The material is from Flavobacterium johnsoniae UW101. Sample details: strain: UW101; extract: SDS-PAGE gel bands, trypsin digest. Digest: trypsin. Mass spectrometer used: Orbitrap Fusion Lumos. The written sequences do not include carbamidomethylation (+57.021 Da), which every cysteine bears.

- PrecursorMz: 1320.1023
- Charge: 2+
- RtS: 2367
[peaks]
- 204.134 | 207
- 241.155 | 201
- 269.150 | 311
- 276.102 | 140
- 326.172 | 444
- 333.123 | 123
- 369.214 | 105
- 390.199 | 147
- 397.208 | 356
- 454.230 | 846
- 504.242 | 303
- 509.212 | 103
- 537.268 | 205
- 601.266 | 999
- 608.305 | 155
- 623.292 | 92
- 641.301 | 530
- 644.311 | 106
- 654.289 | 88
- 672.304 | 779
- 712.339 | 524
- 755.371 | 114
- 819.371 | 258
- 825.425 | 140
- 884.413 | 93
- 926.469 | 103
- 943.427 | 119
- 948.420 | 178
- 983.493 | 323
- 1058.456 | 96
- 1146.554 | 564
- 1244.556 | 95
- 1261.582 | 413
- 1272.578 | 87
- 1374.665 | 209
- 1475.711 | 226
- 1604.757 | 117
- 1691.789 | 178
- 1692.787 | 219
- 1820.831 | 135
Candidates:
  [+26.0157]-IEGAGM[+15.9949]AFESETIDYGTIAHNADGK (prob. 0.90)
Modified residues: an acetaldehyde adduct on the N-terminus and oxidation on M6
Theoretical neutral mass: 2638.1857 Da
Explained intensity: 96%
Bonds covered: 21 of 24
Protein match: DUF1573 domain-containing protein (Fjoh_1722, A5FJ62)
Observed mass: 2638.190 Da
Order taken from the database: I1-E2, A22-D23, G24-K25
Peak labels:
m/z 204.134: y_2
m/z 241.155: a_2
m/z 269.150: b_2
m/z 276.102: internal-AGM[+15.9949]
m/z 326.172: b_3
m/z 333.123: internal-GAGM[+15.9949]
m/z 369.214: a_4
m/z 390.199: y_4
m/z 397.208: b_4
m/z 454.230: b_5
m/z 504.242: y_5
m/z 537.268: b_6-CH4SO
m/z 601.266: b_6
m/z 608.305: b_7-CH4SO
m/z 623.292: y_6-H2O
m/z 641.301: y_6
m/z 644.311: a_7
m/z 654.289: b_7-H2O
m/z 672.304: b_7
m/z 712.339: y_7
m/z 755.371: b_8-CH4SO
m/z 819.371: b_8
m/z 825.425: y_8
m/z 884.413: b_9-CH4SO
m/z 926.469: y_9
m/z 948.420: b_9
m/z 983.493: y_10
m/z 1146.554: y_11
m/z 1244.556: y_12-NH3
m/z 1261.582: y_12
m/z 1374.665: y_13
m/z 1475.711: y_14
m/z 1604.757: y_15
m/z 1691.789: y_16
m/z 1692.787: y_16 M+1
m/z 1820.831: y_17